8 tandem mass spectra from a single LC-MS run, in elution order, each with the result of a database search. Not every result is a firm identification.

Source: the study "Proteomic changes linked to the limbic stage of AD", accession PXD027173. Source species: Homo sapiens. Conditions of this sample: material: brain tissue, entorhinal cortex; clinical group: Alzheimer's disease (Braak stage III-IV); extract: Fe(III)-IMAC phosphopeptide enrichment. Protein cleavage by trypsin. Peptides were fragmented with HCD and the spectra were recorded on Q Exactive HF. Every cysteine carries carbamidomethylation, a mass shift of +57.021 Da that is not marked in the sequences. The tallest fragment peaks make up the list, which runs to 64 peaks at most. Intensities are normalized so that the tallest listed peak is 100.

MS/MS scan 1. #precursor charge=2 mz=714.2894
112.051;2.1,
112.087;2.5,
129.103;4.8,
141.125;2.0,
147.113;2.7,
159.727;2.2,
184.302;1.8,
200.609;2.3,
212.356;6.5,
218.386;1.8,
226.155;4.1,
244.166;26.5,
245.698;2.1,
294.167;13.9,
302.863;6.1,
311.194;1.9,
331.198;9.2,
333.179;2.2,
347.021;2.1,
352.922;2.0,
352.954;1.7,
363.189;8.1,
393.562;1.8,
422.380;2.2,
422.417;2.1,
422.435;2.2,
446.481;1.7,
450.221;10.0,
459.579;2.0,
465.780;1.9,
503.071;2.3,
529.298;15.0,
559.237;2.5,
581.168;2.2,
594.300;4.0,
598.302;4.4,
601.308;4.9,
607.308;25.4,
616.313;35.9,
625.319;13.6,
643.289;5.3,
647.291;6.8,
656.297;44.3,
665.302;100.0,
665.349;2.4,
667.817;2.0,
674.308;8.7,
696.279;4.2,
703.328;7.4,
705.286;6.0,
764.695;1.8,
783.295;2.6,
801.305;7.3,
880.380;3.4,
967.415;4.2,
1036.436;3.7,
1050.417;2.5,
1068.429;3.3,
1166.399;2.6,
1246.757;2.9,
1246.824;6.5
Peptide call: RHS[Phospho]SPSS[Phospho]PTSPK [80%]; RHS[Phospho]SPS[Phospho]SPTSPK [10%]; RHSS[Phospho]PSS[Phospho]PTSPK [5%]
Localization is not certain.
Source protein: Cyclin-dependent kinase 14 (CDK14, O94921); Measured neutral mass: 1426.564 Da
Matched peaks (top candidate):
y1	147.11
y2	244.17
y3	331.20
y5	529.30
y8	880.38
y9	967.42
b2	294.17
y1-18	129.10
y2-18	226.16
y10-98	1036.44
b3-98	363.19
b4-98	450.22
b7-98	801.31
b10-18	1166.40
precursor-98^2	665.30
precursor-18^2	705.29
immonium R-17	112.09

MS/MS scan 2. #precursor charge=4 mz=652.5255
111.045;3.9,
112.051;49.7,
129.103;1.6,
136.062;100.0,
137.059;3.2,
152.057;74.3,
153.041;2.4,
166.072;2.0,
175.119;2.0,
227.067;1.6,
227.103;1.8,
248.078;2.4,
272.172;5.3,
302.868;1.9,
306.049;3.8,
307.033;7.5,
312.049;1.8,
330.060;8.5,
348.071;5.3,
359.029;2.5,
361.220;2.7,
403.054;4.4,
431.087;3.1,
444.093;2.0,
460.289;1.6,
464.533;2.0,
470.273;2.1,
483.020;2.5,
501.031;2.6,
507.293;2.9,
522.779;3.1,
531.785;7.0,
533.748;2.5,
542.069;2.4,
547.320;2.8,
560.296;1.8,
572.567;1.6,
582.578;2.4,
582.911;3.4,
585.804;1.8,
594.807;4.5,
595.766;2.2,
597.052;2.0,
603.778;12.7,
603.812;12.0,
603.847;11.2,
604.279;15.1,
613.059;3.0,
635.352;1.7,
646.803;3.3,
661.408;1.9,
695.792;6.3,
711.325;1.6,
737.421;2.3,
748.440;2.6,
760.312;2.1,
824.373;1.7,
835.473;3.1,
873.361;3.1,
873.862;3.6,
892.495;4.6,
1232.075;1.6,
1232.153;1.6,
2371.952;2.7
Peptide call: GGS[Phospho]PIIQEPEEPSEHREESS[Phospho]PR [65%]; GGS[Phospho]PIIQEPEEPSEHREES[Phospho]SPR [15%]; GGS[Phospho]PIIQEPEEPS[Phospho]EHREESSPR [10%]
Localization is not certain.
Source protein: Ankyrin-2 (ANK2, Q01484); Measured neutral mass: 2606.073 Da
Matched peaks (top candidate):
y1	175.12
y2	272.17
y11^2	695.79
y12^2	760.31
y14^2	873.36
y14^3	582.58
y11-98^2	646.80
y12-98^2	711.33
y14-98^2	824.37
b6-98	507.29
b7-98	635.35
y14^3 isotope	582.91
y14^2 isotope	873.86

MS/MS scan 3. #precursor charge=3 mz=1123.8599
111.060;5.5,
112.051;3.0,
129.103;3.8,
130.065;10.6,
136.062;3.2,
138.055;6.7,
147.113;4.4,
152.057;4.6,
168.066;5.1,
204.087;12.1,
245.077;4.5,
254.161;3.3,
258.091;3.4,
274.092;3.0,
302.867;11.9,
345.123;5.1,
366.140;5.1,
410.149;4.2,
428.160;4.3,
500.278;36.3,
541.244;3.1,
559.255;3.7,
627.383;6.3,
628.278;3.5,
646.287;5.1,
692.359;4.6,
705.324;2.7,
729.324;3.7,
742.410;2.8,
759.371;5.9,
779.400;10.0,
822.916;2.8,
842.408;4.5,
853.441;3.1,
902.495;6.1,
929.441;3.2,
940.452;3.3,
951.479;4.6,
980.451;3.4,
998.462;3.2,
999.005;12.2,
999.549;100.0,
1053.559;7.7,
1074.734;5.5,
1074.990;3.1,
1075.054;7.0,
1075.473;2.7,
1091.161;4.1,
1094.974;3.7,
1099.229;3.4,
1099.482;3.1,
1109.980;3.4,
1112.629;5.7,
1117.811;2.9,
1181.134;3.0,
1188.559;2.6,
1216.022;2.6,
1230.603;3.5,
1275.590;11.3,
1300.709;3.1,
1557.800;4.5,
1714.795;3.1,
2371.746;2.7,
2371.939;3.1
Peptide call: ISPCSTLTSSTAS[Phospho]PPASSPCSTLPPISTNATAK [45%]; ISPCSTLTSS[Phospho]TASPPASSPCSTLPPISTNATAK [10%]; ISPCSTLTS[Phospho]STASPPASSPCSTLPPISTNATAK [10%]; ISPCSTLTSST[Phospho]ASPPASSPCSTLPPISTNATAK [10%]
Localization is not certain.
Measured neutral mass: 3368.558 Da
Matched peaks (top candidate):
y1	147.11
y7	692.36
y9	902.50
y10	999.55
y10^2	500.28
y11	1112.63
y13	1300.71
y15	1557.80
y15^2	779.40
y16^2	822.92
y20^2	999.01
b6	646.29
b7	759.37
y1-18	129.10
b6-18	628.28
b8-18	842.41
b9-18	929.44
b12-18	1188.56
b13-98	1275.59
b18-98	1714.80
int. PC	258.09
int. SPC	345.12
int. PCSTL	559.26

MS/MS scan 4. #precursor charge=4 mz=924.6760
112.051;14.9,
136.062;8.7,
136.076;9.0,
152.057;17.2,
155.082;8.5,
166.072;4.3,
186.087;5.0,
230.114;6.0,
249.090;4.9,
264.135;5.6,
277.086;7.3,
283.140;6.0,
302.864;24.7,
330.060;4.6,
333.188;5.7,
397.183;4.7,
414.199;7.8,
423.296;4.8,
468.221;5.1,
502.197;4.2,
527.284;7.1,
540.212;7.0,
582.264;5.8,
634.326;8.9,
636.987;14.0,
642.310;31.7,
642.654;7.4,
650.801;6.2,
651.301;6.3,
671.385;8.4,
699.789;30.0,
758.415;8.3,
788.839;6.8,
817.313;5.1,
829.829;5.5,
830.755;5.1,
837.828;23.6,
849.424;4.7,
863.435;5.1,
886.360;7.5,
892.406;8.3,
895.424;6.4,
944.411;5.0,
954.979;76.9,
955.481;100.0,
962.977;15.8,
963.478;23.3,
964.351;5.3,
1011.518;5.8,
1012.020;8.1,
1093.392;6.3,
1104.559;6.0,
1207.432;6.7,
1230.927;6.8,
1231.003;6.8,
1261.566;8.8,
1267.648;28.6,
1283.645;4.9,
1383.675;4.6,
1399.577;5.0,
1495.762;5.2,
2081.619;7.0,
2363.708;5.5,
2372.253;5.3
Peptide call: M[Oxidation]EPPS[Phospho]PTQEGGPGQNALPSTQLDPGGALMAHESGLK [85%]
PTMs: oxidation on M1 and phosphorylation on S5; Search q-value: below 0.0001; Source protein: Voltage-dependent P/Q-type calcium channel subunit alpha-1A (CACNA1A, O00555); Measured neutral mass: 3694.675 Da
Matched peaks:
y13	1267.65
y13^2	634.33
y15	1495.76
y19^2	954.98
y19^3	636.99
y20^2	1011.52
y26^3	849.42
b2	277.09
b8	964.35
b9	1093.39
b11	1207.43
b5-98	540.21
a2	249.09
int. GGA	186.09
int. PGQ	283.14
int. PGQN	397.18
int. PSTQ	414.20
int. PGQNA	468.22
int. PSTQL	527.28
int. PSTQLD	642.31
y19^2 isotope	955.48
y20^2 isotope	1012.02

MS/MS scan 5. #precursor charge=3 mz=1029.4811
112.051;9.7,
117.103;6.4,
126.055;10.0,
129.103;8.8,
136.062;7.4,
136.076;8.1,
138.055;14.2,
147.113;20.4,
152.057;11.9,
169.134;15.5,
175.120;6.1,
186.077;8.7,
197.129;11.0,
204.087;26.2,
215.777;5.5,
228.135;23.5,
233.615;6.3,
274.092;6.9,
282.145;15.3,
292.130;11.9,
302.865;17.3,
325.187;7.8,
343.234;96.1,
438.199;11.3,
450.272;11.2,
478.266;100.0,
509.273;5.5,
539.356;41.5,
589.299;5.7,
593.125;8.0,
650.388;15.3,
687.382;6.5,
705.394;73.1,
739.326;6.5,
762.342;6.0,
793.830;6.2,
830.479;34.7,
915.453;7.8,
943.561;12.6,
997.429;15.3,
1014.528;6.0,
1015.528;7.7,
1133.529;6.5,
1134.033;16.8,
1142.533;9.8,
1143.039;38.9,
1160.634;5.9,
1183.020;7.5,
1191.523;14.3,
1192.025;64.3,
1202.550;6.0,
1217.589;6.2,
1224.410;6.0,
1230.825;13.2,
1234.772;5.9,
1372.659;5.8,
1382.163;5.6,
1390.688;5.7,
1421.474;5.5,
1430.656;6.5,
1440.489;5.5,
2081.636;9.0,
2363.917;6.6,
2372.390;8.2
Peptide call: VQPPSPVPPGADVS[Phospho]DSSDDESIYQPVPVK [40%]; VQPPSPVPPGADVSDSSDDES[Phospho]IYQPVPVK [20%]; VQPPSPVPPGADVSDSS[Phospho]DDESIYQPVPVK [15%]; VQPPSPVPPGADVSDS[Phospho]SDDESIYQPVPVK [15%]
Localization is not certain.
Source protein: Ankyrin-3 (ANK3, Q12955); Measured neutral mass: 3085.421 Da
Matched peaks (top candidate):
y1	147.11
y3	343.23
y5	539.36
y7	830.48
y8	943.56
y22^2	1191.52
b2	228.14
b3	325.19
b5	509.27
b7	705.39
y1-18	129.10
y6-17	650.39
y12-17	1372.66
y22-98^2	1142.53
y22-17^2	1183.02
b6-17	589.30
b7-18	687.38
int. PPS	282.15
int. PPGAD	438.20
int. PPSPV	478.27
immonium Y	136.08

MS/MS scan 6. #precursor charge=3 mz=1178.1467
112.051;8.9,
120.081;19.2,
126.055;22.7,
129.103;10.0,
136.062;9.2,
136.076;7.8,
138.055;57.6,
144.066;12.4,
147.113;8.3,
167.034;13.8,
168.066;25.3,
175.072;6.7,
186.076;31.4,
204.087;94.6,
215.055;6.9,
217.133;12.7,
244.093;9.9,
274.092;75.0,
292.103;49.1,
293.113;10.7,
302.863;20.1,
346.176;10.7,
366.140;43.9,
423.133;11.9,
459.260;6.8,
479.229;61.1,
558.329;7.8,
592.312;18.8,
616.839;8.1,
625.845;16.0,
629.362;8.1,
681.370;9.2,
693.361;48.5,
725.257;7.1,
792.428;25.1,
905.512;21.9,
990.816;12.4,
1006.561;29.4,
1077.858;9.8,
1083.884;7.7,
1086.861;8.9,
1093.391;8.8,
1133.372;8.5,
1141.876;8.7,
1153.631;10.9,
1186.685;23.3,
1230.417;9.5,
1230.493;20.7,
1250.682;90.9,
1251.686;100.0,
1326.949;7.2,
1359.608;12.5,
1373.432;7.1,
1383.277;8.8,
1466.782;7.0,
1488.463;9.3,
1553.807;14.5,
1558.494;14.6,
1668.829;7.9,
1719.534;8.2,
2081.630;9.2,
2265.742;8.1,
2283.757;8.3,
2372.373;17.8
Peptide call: YEQDS[Phospho]GHDSGSEDACFDSSQPFTLVTIGM[Oxidation]QK [40%]; YEQDSGHDS[Phospho]GSEDACFDSSQPFTLVTIGM[Oxidation]QK [30%]; YEQDSGHDSGS[Phospho]EDACFDSSQPFTLVTIGM[Oxidation]QK [20%]
Localization is not certain.
Source protein: E3 ubiquitin-protein ligase TRIM36 (TRIM36, Q9NQ86); Measured neutral mass: 3531.418 Da
Matched peaks (top candidate):
y1	147.11
y4	479.23
y5	592.31
y6	693.36
y7	792.43
y8	905.51
y9	1006.56
y10	1153.63
y11	1250.68
y11^2	625.85
b2	293.11
b14	1558.49
b17^2	990.82
b19^2	1077.86
b20^2	1141.88
y1-18	129.10
y6-64	629.36
y11-64	1186.69
y11-18^2	616.84
b20-17^2	1133.37
int. PFT	346.18
int. CFD	423.13
int. PFTL	459.26
int. PFTLV	558.33
immonium F	120.08
immonium Y	136.08
y11 isotope	1251.69

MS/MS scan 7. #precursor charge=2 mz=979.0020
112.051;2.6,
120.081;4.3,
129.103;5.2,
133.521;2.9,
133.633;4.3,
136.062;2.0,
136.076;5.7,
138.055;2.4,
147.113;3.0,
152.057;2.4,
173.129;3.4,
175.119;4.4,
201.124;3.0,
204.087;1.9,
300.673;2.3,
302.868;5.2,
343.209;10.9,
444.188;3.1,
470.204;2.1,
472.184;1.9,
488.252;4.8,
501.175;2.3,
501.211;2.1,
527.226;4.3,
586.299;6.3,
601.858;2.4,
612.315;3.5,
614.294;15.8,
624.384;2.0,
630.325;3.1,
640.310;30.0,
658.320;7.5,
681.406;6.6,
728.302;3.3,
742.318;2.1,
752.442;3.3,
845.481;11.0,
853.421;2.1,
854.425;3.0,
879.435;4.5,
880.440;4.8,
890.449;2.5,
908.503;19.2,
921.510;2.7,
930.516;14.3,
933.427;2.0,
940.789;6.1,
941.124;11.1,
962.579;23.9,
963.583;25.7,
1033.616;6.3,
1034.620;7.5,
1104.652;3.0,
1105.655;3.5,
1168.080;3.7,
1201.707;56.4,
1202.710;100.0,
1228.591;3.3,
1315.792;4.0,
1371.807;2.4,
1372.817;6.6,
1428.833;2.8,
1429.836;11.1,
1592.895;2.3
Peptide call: TS[Phospho]PYGGLPAAPLAGPALPAR [75%]; T[Phospho]SPYGGLPAAPLAGPALPAR [25%]
Localization is not certain.
Source protein: Potassium/sodium hyperpolarization-activated cyclic nucleotide-gated channel 2 (HCN2, Q9UL51); Measured neutral mass: 1955.989 Da
Matched peaks (top candidate):
y1	175.12
y3	343.21
y6	624.38
y7	681.41
y8	752.44
y10	962.58
y11	1033.62
y12	1104.65
y13	1201.71
y15	1371.81
y16	1428.83
b7-98	658.32
int. PYGGL	488.25
immonium Y	136.08
y10 isotope	963.58
y11 isotope	1034.62
y12 isotope	1105.66

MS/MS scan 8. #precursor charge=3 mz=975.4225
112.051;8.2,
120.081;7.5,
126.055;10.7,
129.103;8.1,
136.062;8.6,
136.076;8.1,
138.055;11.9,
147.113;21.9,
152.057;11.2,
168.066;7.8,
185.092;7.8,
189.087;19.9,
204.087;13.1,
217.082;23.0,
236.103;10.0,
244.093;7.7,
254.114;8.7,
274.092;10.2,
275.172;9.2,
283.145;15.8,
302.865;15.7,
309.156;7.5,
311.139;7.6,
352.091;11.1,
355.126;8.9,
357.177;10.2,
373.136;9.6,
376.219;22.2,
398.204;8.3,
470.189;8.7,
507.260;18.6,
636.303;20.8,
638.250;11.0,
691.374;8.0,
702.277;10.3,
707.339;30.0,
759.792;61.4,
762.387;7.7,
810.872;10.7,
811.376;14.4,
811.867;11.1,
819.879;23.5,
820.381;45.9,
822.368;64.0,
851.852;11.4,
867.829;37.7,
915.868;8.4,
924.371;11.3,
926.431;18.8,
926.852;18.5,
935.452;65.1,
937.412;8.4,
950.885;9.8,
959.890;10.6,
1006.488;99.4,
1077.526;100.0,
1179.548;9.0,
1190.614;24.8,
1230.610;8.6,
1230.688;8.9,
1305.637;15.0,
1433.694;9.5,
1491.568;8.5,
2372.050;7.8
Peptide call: SEPSS[Phospho]PDHGSSTIEQDLAALDAEMTQK [55%]; SEPS[Phospho]SPDHGSSTIEQDLAALDAEMTQK [15%]; SEPSSPDHGS[Phospho]STIEQDLAALDAEMTQK [10%]; SEPSSPDHGSS[Phospho]TIEQDLAALDAEMTQK [10%]
Localization is not certain.
Source protein: 1-phosphatidylinositol 4,5-bisphosphate phosphodiesterase beta-1 (PLCB1, Q9NQ66); Measured neutral mass: 2923.246 Da
Matched peaks (top candidate):
y1	147.11
y2	275.17
y3	376.22
y4	507.26
y5	636.30
y6	707.34
y7	822.37
y8	935.45
y9	1006.49
y10	1077.53
y11	1190.61
y12	1305.64
y13	1433.69
b2	217.08
b14	1491.57
b16^2	867.83
b17^2	924.37
b18^2	959.89
y1-18	129.10
b5-98	470.19
b18-18^2	950.89
a2	189.09
int. PS	185.09
int. QD	244.09
int. PSS[Phospho]	352.09
int. EQD-18	355.13
int. QDL	357.18
int. EQD	373.14